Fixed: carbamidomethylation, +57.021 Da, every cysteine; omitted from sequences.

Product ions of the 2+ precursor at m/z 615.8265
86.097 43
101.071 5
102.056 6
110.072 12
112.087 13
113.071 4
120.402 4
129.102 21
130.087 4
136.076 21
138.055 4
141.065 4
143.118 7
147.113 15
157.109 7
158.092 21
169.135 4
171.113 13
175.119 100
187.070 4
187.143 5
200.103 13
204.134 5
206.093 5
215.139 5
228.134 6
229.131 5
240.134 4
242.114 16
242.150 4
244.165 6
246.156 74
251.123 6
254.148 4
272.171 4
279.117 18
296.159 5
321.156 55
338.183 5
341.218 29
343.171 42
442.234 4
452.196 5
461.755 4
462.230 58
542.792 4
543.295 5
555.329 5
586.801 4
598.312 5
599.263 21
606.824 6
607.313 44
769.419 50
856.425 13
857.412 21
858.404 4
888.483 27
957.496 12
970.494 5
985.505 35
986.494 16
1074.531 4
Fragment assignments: 175.119 (y1), 246.156 (y2), 462.230 (y4), 888.483 (y8), 1074.531 (y10), 343.171 (b3), 442.234 (b4), 555.329 (b5), 769.419 (b7), 985.505 (b9), 157.109 (y1-H2O), 158.092 (y1-NH3), 229.131 (y2-NH3), 986.494 (y9-NH3), 957.496 (a9), 606.824 (precursor-H2O++), 607.313 (precursor-NH3++), 187.070 (int AD), 86.097 (immonium L/I), 102.056 (immonium E), 112.087 (immonium R-NH3)
Candidates, best first:
1. RADVLVDSEAR, 0.99
Modified residues: none
Theoretical neutral mass: 1229.6364 Da
Mass error: +1.7 ppm
Residues the ladder does not order: A2-D3, V6-D7, S8-E9

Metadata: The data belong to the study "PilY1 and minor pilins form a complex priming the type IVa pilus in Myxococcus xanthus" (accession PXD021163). Species of origin: Myxococcus xanthus DK 1622. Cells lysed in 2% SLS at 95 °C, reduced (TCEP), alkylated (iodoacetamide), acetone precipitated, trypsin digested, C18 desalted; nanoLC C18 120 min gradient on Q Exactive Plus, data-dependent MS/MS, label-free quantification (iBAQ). The digest was prepared with trypsin.